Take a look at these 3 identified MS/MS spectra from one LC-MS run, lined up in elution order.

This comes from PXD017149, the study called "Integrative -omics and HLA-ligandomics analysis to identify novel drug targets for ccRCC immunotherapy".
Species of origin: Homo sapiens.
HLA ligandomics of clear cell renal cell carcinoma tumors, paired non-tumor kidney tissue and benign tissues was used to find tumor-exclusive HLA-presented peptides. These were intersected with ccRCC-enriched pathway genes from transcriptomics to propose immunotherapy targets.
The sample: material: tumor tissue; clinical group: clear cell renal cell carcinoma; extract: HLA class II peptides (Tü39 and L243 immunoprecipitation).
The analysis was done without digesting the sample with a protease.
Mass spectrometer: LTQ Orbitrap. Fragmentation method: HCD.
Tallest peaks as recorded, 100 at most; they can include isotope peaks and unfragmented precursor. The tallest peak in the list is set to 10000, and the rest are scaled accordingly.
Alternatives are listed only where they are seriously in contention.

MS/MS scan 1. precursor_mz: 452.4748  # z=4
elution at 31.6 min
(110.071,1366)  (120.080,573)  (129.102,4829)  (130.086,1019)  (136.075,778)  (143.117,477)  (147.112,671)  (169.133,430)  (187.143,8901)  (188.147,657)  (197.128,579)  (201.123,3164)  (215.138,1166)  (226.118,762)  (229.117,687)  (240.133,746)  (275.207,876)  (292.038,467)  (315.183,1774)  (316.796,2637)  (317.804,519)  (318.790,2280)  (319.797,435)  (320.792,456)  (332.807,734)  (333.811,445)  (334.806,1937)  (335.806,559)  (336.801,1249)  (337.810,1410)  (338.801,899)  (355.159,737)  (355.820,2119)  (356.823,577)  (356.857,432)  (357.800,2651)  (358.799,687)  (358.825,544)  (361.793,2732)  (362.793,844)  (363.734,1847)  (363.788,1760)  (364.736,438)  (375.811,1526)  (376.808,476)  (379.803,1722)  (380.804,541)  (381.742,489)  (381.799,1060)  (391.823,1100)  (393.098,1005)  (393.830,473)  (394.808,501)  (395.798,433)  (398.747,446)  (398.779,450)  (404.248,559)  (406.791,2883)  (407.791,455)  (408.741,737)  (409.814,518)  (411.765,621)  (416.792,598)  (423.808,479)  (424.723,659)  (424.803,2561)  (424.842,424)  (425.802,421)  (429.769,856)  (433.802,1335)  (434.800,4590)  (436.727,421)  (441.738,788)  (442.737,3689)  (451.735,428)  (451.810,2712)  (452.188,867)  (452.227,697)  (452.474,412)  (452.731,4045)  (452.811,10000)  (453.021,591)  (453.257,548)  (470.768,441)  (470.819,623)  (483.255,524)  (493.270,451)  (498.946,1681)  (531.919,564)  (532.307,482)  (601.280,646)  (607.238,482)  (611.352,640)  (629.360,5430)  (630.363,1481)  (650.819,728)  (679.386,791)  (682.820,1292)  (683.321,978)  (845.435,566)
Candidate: TLDIKEDM(+15.99)SEPQEKK, very high
Fragment annotation: 129.102 y1-18, 130.086 y1-17, 147.112 y1, 187.143 a2, 188.147 a2 iso1, 197.128 b2-18, 215.138 b2, 275.207 y2, 315.183 y5(2+), 355.159 int EPQ, 404.248 y3, 452.474 precursor(4+), 483.255 int PQEK, 532.307 y4, 611.352 y5-18, 629.360 y5, 630.363 y5 iso1, 650.819 y11-64(2+), 682.820 y11(2+), 683.321 y11(2+) iso1, 845.435 y7

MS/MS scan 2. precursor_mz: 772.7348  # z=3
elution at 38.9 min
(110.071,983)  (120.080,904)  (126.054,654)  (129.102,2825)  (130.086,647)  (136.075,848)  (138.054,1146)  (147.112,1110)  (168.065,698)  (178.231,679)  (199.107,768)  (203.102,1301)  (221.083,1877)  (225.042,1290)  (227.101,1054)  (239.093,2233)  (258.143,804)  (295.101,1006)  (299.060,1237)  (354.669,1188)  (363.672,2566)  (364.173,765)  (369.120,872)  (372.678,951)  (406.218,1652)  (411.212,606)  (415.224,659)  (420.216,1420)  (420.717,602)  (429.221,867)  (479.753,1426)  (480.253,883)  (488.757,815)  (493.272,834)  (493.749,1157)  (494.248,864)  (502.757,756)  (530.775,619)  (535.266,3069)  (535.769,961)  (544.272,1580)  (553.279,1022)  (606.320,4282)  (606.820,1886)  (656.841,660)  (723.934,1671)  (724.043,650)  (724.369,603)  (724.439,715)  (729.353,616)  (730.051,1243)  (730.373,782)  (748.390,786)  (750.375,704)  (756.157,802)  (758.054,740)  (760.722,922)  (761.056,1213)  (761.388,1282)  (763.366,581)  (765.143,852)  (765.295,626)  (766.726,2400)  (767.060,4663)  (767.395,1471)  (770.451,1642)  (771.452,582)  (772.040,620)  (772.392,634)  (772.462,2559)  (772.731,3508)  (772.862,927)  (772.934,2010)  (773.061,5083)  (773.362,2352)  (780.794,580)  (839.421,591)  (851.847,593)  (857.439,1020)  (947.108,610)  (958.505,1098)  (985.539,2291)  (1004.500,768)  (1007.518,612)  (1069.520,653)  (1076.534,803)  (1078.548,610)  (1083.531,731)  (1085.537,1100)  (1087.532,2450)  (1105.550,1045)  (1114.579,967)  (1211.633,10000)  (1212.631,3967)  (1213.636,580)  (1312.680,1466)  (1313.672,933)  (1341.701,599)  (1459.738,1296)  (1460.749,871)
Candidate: EPHRHSIFTPETNPRAGLEK, very high
Fragment annotation: 110.071 imm. H, 120.080 imm. F, 129.102 y1-18, 130.086 y1-17, 147.112 y1, 199.107 a2, 227.101 b2, 258.143 y2-18, 363.672 b6-18(2+), 364.173 b6-18(2+) iso1, 372.678 b6(2+), 420.216 b7-18(2+), 420.717 b7-18(2+) iso1, 429.221 b7(2+), 493.272 y9(2+), 493.749 b8-18(2+), 494.248 b8-18(2+) iso1, 502.757 b8(2+), 544.272 b9-18(2+), 553.279 b9(2+), 606.320 y11(2+), 606.820 y11(2+) iso1, 656.841 y12(2+), 730.373 y13(2+), 766.726 precursor-18(3+), 767.060 precursor-17(3+), 767.395 precursor-17(3+) iso1, 770.451 y7, 771.452 y7 iso1, 772.731 precursor(3+), 773.061 precursor(3+) iso1, 839.421 b7-18, 857.439 b7, 985.539 y9, 1004.500 b8, 1076.534 b19-18(2+), 1085.537 b19(2+), 1087.532 b9-18, 1105.550 b9, 1114.579 y10, 1211.633 y11, 1212.631 y11 iso1, 1213.636 y11 iso2, 1312.680 y12, 1313.672 y12 iso1, 1459.738 y13, 1460.749 y13 iso1

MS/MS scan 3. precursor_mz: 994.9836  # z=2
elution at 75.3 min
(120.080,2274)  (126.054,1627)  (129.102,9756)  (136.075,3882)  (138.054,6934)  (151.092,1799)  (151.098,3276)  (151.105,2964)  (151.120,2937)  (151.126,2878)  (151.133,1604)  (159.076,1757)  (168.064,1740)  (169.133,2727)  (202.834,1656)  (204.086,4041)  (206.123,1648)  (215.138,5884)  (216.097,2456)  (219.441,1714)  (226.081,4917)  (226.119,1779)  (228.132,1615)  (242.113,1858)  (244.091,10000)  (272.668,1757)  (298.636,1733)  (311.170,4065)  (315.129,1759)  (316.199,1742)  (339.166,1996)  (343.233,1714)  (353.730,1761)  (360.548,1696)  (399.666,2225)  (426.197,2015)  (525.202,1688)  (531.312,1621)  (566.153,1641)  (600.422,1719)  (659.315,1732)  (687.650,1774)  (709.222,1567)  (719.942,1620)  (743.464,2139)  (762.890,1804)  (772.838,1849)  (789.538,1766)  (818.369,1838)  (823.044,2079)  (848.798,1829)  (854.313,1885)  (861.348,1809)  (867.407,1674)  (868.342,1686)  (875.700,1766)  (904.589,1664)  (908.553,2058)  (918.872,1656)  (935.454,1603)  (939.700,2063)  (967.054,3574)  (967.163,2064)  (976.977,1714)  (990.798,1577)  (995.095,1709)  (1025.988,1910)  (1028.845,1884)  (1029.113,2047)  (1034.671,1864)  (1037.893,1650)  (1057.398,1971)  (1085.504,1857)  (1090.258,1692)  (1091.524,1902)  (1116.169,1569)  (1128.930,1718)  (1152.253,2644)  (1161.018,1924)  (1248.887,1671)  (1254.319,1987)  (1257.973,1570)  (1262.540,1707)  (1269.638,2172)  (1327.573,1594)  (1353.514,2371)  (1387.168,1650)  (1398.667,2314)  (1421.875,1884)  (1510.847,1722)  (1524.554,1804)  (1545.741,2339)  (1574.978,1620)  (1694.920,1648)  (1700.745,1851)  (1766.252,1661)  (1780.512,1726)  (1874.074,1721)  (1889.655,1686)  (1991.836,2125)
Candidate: ENISFETM(+15.99)YDVLSTKPV, very high
Fragment annotation: 120.080 imm. F, 136.075 imm. Y, 215.138 y2, 216.097 a2, 226.081 b2-18, 244.091 b2, 339.166 b3-18, 343.233 y3, 426.197 b4-18, 525.202 int FETM(+15.99), 531.312 y5, 743.464 y7, 1269.638 y11, 1398.667 y12, 1545.741 y13